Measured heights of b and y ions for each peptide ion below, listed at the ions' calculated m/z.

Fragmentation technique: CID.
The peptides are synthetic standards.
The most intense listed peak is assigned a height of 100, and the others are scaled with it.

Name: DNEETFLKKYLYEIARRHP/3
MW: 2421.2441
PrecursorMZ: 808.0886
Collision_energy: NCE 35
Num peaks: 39
230.077 1 b2
253.130 1 y2
283.169 1 y4^2
318.688 1 y5^2
359.120 3 b3
375.230 5 y6^2
409.231 2 y3
439.751 1 y7^2
488.162 2 b4
489.232 2 b8^2
521.283 1 y8^2
553.280 1 b9^2
565.332 2 y4
577.825 4 y9^2
589.210 6 b5
634.812 1 b10^2
636.369 1 y5
659.357 17 y10^2
723.404 29 y11^2
736.278 14 b6
749.453 16 y6
787.452 36 y12^2
837.406 1 b13^2
843.994 37 y13^2
878.495 1 y7
917.528 62 y14^2
968.052 100 y15^2
977.457 2 b8
1007.518 3 b16^2
1032.573 63 y16^2
1041.559 1 y8
1085.568 16 b17^2
1097.094 39 y17^2
1105.552 4 b9
1154.098 11 b18^2
1154.116 11 y18^2
1268.616 1 b10
1381.700 1 b11
1786.890 1 b14

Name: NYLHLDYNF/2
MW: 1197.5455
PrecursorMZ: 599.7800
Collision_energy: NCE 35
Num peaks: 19
278.114 11 b2
280.129 13 y2
321.174 1 b5^2
378.687 2 b6^2
391.198 3 b3
443.193 13 y3
460.219 14 b7^2
461.227 5 y7^2
517.241 100 b8^2
528.257 7 b4
558.219 3 y4
641.341 5 b5
671.304 3 y5
756.367 36 b6
808.362 5 y6
919.431 29 b7
921.446 22 y7
1033.474 40 b8
1084.510 1 y8

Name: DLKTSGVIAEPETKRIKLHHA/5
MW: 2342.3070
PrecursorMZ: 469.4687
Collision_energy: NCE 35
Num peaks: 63
159.757 1 y4^3
179.110 1 b3^2
202.455 1 y5^3
227.114 1 y2
229.118 3 b2
239.132 1 y4^2
240.150 1 y6^3
273.150 1 b5^2
292.184 1 y7^3
301.661 1 b6^2
303.180 1 y5^2
357.213 1 b3
364.173 1 y3
368.565 4 y9^3
407.737 5 b8^2
411.579 100 y10^3
437.772 2 y7^2
443.256 3 b9^2
443.930 22 y11^3
458.261 4 b4
477.257 1 y4
486.944 9 y12^3
490.600 1 b14^3
501.820 1 y8^2
507.777 2 b10^2
542.633 5 b15^3
545.293 2 b5
552.343 3 y9^2
580.328 2 b16^3
581.341 7 y15^3
600.348 4 y16^3
602.314 26 b6
605.352 1 y5
616.865 1 y10^2
620.825 1 b12^2
629.358 1 y17^3
660.721 2 b18^3
663.041 1 y18^3
665.391 6 y11^2
671.348 1 b13^2
701.383 29 b7
705.739 1 y19^3
706.407 1 b19^3
718.436 1 y6
729.912 1 y12^2
735.396 1 b14^2
743.434 1 y20^3
752.094 1 b20^3
765.431 1 y13^2
813.446 1 b15^2
814.467 1 b8
869.989 1 b16^2
871.507 1 y15^2
874.537 1 y7
885.504 1 b9
900.018 1 y16^2
943.534 1 y17^2
990.578 1 b18^2
994.058 1 y18^2
1002.632 1 y8
1014.547 1 b10
1103.680 1 y9
1114.647 1 y20^2

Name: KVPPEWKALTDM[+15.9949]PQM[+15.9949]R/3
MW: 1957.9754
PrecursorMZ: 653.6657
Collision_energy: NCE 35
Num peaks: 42
228.171 2 b2
274.136 1 y4^2
276.163 1 b5^2
322.154 1 y2
325.223 1 b3
347.654 1 y5^2
369.203 1 b6^2
405.168 1 y6^2
422.276 1 b4
433.250 1 b7^2
450.213 1 y3
455.691 1 y7^2
468.769 1 b8^2
512.234 1 y8^2
525.311 1 b9^2
547.266 3 y4
551.319 1 b5
633.348 6 b11^2
694.301 6 y5
704.839 3 y11^2
706.866 1 b12^2
737.398 1 b6
755.392 1 b13^2
769.361 1 y12^2
809.328 2 y6
817.887 11 y13^2
865.493 1 b7
866.413 100 y14^2
910.376 2 y7
915.948 17 y15^2
936.530 1 b8
1023.460 1 y8
1049.614 1 b9
1094.497 1 y9
1150.662 1 b10
1222.592 1 y10
1265.689 1 b11
1408.671 1 y11
1412.724 1 b12
1537.714 1 y12
1634.766 1 y13
1731.819 1 y14